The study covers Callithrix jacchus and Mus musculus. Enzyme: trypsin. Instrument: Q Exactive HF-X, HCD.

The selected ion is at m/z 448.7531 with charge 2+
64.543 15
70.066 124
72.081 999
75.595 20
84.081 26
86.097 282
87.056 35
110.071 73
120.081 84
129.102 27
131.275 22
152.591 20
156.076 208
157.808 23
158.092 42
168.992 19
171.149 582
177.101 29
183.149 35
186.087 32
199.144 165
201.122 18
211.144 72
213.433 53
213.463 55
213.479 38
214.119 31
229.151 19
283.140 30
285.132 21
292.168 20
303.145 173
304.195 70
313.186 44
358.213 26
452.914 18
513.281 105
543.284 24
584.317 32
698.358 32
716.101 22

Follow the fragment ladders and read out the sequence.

Precursor neutral mass is 895.492 Da (m/z 448.7531, charge state 2+).

The y ions, taken from the C-terminus, build up from water plus a proton (19.018):
y1 156.076: +137.058 = H
y2 303.145: +147.069 = F
y4 513.281: +210.136 = possibly L/I + P (order not shown)
y5 584.317: +71.036 = A
y6 698.358: +114.041 = N
Gap from the last y ion to MH+: 198.14 = perhaps V + V

Beginning at a proton (1.007), read the b ions from the N-terminus:
b2 199.144: +198.137 = perhaps V + V
b3 313.186: +114.042 = N

Sequence with mass gaps: <198.137>NA<210.136>FH.

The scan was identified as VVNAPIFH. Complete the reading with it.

198.137 Da is VV, whose residues add up to 198.137.
210.136 Da is PI, whose residues add up to 210.137.
Peptide mass: 895.492 Da (calculated).

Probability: 0.95
Annotation: 70.066 immonium P, 72.081 immonium V, 86.097 immonium L/I, 87.056 immonium N, 110.071 immonium H, 120.081 immonium F, 156.076 y1, 158.092 int NA-28, 171.149 a2, 183.149 int PI-28, 186.087 int NA, 199.144 b2, 211.144 int PI, 214.119 int VN, 283.140 int NAP, 285.132 y2-18, 303.145 y2, 313.186 b3, 358.213 int PIF, 513.281 y4, 584.317 y5, 698.358 y6